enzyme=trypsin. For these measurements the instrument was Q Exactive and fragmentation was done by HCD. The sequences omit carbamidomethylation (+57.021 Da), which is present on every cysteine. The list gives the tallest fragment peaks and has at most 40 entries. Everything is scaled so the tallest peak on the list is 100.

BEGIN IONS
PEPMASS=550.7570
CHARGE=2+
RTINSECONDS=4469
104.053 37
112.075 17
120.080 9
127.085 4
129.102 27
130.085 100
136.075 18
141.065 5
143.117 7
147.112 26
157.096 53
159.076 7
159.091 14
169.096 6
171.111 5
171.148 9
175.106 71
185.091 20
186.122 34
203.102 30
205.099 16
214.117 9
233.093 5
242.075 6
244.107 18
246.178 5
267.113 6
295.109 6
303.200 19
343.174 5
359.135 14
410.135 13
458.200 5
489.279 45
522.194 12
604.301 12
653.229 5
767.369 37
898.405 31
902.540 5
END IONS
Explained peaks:
104.053 M immonium
129.102 y1-H2O
130.085 y1-NH3
136.075 Y immonium
147.112 y1
157.096 internal GV
159.091 W immonium
175.106 a2
185.091 b2-H2O
203.102 b2
205.099 internal TM-CO
233.093 internal TM
244.107 internal WG
246.178 y2
267.113 internal MY-CO
295.109 internal MY
303.200 y3
343.174 internal WGV
359.135 internal DWG
410.135 internal MYD
458.200 internal DWGV
489.279 y4
522.194 internal YDWG
604.301 y5
767.369 y6
898.405 y7
Matches:
1. TTMYDWGVK (0.99)
Modifications: none | Theoretical neutral mass: 1099.5008 Da | Precursor mass error: -1.3 ppm | Backbone bonds with an ion: 7 of 8 | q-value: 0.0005